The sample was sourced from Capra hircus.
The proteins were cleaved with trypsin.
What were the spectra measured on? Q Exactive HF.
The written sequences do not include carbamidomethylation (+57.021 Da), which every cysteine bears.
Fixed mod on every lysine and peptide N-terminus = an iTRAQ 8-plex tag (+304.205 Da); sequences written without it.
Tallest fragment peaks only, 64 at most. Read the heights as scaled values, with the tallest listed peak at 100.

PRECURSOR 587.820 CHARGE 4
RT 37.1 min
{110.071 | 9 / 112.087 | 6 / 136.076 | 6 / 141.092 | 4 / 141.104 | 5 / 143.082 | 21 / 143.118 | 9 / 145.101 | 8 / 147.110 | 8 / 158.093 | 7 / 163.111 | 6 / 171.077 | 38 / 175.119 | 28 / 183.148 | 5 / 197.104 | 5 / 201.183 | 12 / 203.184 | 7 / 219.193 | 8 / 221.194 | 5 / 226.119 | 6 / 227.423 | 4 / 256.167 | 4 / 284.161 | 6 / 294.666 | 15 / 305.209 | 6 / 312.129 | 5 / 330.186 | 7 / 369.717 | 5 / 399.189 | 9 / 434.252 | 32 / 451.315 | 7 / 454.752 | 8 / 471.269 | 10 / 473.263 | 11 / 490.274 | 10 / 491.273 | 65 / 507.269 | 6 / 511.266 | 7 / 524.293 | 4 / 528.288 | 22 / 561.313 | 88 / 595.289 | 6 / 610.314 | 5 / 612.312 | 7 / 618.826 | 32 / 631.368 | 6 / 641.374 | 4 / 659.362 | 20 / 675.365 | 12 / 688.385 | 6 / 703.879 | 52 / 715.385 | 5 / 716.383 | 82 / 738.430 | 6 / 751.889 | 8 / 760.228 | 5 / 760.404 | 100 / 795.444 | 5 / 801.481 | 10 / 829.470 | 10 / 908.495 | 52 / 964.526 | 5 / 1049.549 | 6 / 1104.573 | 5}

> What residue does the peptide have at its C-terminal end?
R, arginine.

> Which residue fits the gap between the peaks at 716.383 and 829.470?
The gap amounts to 113.087; the matching residue is leucine or isoleucine (L/I) at residue mass 113.084.

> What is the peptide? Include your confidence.
EGPAGLP[Oxidation]GIDGRP[Oxidation]GPIGPAGAR
ID confidence: good
Other candidates: none close

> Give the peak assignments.
y16^2 760.404, y12^2 561.313, b5 716.383, b2 491.273, y10 908.495, y15^2 703.879, internal P[Oxidation]G 171.077, y13^2 618.826, b1 434.252, y1 175.119, y6 528.288, internal P[Oxidation]G-CO 143.082, b4 659.362, y14^2 675.365, b2-H2O 473.263, a6 801.481, b6 829.470, y5 471.269, internal P[Oxidation]GID 399.189, y16-NH3^2 751.889, y10^2 454.752, y1-NH3 158.093, internal P[Oxidation]GIDGR 612.312, y6-NH3 511.266, imm R-NH3 112.087, a4 631.368, internal GLP[Oxidation] 284.161, internal GPA 226.119, y16^3 507.269, y8 738.430, y13-NH3^2 610.314, y12-NH3 1104.573, y9 795.444, y8^2 369.717, y11-NH3^2 524.293, y7 641.374

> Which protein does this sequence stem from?
Collagen type I alpha 2 chain (COL1A2, A0A452G3V6), residues 323 to 344; it is shared, with other genes numbering 6.